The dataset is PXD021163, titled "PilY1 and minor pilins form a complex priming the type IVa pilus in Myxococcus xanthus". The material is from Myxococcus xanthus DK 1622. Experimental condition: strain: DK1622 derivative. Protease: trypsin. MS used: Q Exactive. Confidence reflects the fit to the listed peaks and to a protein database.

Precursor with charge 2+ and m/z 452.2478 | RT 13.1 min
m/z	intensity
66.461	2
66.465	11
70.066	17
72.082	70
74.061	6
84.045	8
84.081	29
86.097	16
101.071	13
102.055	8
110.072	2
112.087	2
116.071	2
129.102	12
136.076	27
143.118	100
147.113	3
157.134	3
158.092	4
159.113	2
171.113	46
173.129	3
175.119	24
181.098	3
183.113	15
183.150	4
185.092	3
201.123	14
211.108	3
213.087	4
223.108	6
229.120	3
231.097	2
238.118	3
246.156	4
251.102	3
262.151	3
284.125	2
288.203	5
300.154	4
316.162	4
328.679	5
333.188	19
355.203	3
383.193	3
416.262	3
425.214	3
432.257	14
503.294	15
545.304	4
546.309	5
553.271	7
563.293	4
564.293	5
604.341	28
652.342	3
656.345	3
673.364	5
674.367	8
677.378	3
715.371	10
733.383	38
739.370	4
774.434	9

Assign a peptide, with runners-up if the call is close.
AVETAVSAR [0.99]

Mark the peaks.
72.082 (Imm-V), 74.061 (Imm-T), 84.045 (Imm-E-H2O), 102.055 (Imm-E), 112.087 (Imm-R-NH3), 143.118 (a2), 158.092 (y1-NH3), 171.113 (b2), 175.119 (y1), 201.123 (internal VE-CO), 211.108 (internal VE-H2O), 213.087 (internal ET-H2O), 229.120 (internal VE), 231.097 (internal ET), 246.156 (y2), 300.154 (b3), 316.162 (y3-NH3), 333.188 (y3), 383.193 (b4-H2O), 432.257 (y4), 503.294 (y5), 604.341 (y6), 715.371 (y7-H2O), 733.383 (y7)

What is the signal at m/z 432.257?
The ion y4 gives the peak at m/z 432.257; it corresponds to the last 4 residues (VSAR), charge 1+.

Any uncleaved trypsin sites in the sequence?
No, none.